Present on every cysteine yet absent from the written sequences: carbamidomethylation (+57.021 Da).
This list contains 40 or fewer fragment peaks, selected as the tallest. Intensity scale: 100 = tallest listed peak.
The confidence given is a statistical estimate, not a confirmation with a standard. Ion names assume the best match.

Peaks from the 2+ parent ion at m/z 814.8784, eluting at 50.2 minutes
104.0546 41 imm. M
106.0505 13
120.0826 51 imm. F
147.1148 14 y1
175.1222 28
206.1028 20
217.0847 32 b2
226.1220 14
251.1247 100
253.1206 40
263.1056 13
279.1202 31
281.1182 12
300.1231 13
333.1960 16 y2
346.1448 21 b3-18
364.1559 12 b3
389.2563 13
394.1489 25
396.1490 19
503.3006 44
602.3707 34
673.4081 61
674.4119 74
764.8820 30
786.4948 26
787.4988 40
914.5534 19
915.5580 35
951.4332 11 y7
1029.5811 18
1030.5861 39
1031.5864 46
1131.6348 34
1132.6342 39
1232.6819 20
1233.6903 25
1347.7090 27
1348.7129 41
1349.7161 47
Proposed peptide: DTFNTVM(ox)ENIDWK (prob. 0.90)
PTMs: oxidation on M7
Calculated monoisotopic mass: 1627.7188 Da
Precursor mass error: +14.4 ppm
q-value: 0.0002
Precursor neutral mass: 1627.742 Da
Order not shown by the fragments: D1-T2, N4-V6, M7-D11

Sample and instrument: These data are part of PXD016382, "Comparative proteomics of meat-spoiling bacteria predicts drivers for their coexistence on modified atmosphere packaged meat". Recorded for this sample: material: bacterial cells; medium: meat simulation medium; time: exponential growth phase. Proteolytic enzyme: trypsin. Spectra from Q Exactive HF-X, fragmentation method HCD.